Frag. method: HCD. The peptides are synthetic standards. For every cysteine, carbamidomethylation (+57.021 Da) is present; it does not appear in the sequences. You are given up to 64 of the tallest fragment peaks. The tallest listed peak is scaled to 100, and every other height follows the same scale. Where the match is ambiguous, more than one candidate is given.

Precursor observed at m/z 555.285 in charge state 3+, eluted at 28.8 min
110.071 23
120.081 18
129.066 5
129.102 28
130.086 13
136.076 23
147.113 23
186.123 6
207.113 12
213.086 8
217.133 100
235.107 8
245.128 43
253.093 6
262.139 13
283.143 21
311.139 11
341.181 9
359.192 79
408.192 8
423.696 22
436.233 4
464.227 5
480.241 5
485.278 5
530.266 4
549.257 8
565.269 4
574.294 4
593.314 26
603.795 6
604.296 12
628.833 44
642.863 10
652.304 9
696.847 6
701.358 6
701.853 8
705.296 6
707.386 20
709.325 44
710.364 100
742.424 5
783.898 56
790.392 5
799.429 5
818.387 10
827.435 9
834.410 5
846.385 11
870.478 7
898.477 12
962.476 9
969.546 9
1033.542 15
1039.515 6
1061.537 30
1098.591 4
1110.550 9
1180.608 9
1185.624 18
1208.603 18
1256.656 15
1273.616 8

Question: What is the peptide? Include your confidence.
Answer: PFYASENLRQVPDK [0.99]

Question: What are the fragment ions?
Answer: 147.11: y_1 +K, 262.14: y_2 +D, 359.19: y_3 +P, 742.42: y_6 +RQV, 969.55: y_8 +NL, 485.28: y_8(2+), 1098.59: y_9 +E, 1185.62: y_10 +S, 593.31: y_10(2+), 1256.66: y_11 +A, 628.83: y_11(2+), 710.36: y_12(2+) +Y, 783.90: y_13(2+) +F, 245.13: b_2 +PF, 408.19: b_3 +Y, 603.80: b_10(2+), 701.85: b_12(2+) +VP, 129.10: y_1-H2O, 130.09: y_1-NH3, 341.18: y_3-H2O, 701.36: y_12-H2O(2+), 217.13: a_2, 207.11: internal YA-CO, 213.09: internal PD, 235.11: internal YA, 283.14: internal FY-CO, 311.14: internal FY, 120.08: Imm-F, 136.08: Imm-Y

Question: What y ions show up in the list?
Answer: y1, y2, y3, y6, y8, y9, y10, y11, y12 and y13.

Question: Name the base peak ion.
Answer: The m/z 217.133 peak is a_2, meaning the first 2 residues (PF), charge 1+, minus CO.

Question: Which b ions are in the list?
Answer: b2, b3, b10 and b12.

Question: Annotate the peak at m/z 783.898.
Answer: The annotation at m/z 783.898 is y_13(2+), which stands for the last 13 residues (FYASENLRQVPDK), charge 2+.